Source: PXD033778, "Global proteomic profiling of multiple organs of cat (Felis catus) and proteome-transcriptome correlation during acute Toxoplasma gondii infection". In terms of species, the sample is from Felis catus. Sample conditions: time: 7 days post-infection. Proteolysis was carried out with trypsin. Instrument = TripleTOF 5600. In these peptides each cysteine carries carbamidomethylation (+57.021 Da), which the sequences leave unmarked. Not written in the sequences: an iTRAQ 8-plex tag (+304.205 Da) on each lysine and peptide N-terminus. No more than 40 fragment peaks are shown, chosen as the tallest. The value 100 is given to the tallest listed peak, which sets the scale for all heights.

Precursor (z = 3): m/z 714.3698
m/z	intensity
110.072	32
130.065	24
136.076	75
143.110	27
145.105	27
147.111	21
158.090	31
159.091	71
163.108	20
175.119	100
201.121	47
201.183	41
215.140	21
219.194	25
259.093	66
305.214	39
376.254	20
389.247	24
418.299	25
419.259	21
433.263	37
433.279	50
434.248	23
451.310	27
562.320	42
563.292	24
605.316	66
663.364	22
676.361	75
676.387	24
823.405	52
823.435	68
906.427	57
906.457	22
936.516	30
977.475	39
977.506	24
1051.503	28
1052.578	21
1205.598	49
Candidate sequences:
  QETQDALDIFASETLR [99%]
Mods: only the fixed ones
Calculated mass: 2140.0955 Da
Matched intensity: 44%
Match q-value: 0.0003
Source protein: Phospholipid-transporting ATPase (ATP8B1, A0ABI7YPL6)
Protein positions: 637-652
Organism: Felis catus
Observed mass: 2140.088 Da
Order not fixed by the main ion series: Q4-D5, L7-D8, S12-E13, T14-L15
Ion assignments: 158.090 y1-17, 175.119 y1, 215.140 internal-TL, 305.214 intact tag, 389.247 y3, 433.279 b1, 562.320 b2, 605.316 y5, 663.364 b3, 676.361 y6, 823.435 y7, 906.457 b5, 936.516 y8, 977.475 b6, 1205.598 b8